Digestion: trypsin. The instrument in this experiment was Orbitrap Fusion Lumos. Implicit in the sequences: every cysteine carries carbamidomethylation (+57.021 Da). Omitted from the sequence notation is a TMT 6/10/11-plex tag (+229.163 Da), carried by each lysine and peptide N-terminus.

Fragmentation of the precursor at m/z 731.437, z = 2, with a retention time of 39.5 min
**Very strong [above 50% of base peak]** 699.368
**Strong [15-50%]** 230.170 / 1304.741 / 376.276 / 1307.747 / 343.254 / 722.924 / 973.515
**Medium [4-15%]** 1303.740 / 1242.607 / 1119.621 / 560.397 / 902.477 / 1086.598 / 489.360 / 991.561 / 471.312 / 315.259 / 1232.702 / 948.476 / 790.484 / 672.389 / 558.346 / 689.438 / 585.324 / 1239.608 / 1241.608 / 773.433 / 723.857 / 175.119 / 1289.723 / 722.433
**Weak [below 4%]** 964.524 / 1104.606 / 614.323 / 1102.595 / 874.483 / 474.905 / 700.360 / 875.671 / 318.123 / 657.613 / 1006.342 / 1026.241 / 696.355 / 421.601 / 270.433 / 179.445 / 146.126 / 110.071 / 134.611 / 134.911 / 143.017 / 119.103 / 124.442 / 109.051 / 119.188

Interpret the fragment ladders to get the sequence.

Given a precursor m/z of 731.437 and a charge of 2+, the neutral mass equals 1460.859 Da.

For the y series, read from the C-terminus and start from water plus a proton (19.018):
y1 376.276: +357.258 = K(+229.16)
y2 489.360: +113.084 = L/I
y3 560.397: +71.037 = A
y4 689.438: +129.041 = E
y5 790.484: +101.046 = T
y7 991.561: +201.077 = possibly N + S (order not shown)
y8 1119.621: +128.060 = Q
Gap between the last y ion and the whole peptide (MH+): 342.25 = L/I with the terminal +229.16

b ladder from the N-terminus, baseline proton = 1.007:
b1 343.254: +342.247 = L/I with the terminal +229.16
b2 471.312: +128.058 = Q
b3 558.346: +87.034 = S
b4 672.389: +114.043 = N
b5 773.433: +101.044 = T
b6 902.477: +129.044 = E
b7 973.515: +71.038 = A
b8 1086.598: +113.083 = L/I
The last b ion falls 357.26 short of MH+ minus water, which corresponds to K(+229.16)

Calculated mass 1460.860 Da; matched peptide LQSNTEALK. The steps do not tell L from I, so the letters chosen there are not shown by the ladders.

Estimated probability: 99%
Labelled peaks: 230.170: tag ion | 376.276: y1 | 343.254: b1 | 722.924: p-NH3++ | 973.515: b7 | 1119.621: y8 | 560.397: y3 | 902.477: b6 | 1086.598: b8 | 489.360: y2 | 991.561: y7 | 471.312: b2 | 315.259: a1 | 790.484: y5 | 672.389: b4 | 558.346: b3 | 689.438: y4 | 773.433: b5 | 722.433: p-H2O++ | 1102.595: y8-NH3 | 874.483: a6